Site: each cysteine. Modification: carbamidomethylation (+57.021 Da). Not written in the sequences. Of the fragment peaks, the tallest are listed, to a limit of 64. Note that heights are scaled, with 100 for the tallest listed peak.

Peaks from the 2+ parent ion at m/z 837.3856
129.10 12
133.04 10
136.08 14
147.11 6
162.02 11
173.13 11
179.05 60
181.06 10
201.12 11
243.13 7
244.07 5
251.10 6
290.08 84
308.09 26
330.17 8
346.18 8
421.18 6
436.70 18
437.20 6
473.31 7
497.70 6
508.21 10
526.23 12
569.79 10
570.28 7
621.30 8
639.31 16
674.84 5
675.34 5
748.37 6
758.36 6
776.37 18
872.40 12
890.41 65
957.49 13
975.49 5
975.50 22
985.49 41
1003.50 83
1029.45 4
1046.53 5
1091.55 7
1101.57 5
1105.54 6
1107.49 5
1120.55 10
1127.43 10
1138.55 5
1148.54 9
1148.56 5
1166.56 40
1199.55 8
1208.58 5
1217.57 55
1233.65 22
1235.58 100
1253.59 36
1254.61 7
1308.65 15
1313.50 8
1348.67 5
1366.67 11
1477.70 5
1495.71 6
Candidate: ETSHALHNLYSLEC (99%)
PTMs: only the fixed ones
Molecular formula: C71H108N20O25S
Calculated mass: 1672.7515 Da
Precursor error: +3.1 ppm
Matched intensity: 72%
Explained peaks:
1235.58,b11-H2O
290.08,y2-H2O
1003.50,b9
890.41,b8
179.05,y1
985.49,b9-H2O
1166.56,b10
1253.59,b11
308.09,y2
975.50,a9
776.37,b7
436.70,b8-H2O^2
639.31,b6
136.08,imm(Y)
526.23,b5
872.40,b8-H2O
201.12,int(SL)
1366.67,b12
173.13,int(SL-CO)
133.04,imm(C(cam))
1148.54,y9
330.17,int(SLE)
621.30,b6-H2O
243.13,int(LE)
758.36,b7-H2O
421.18,y3
251.10,int(YS)
437.20,b8-NH3^2
748.37,b13^2
674.84,b12-H2O^2
1348.67,b12-H2O
1477.70,b13-H2O

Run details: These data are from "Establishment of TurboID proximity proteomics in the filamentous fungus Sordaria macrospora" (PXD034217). This sample is of Sordaria macrospora origin. The proteins underwent trypsin digestion. Acquired on Q Exactive HF. The software merged each recognised isotope cluster into one peak at charge 1.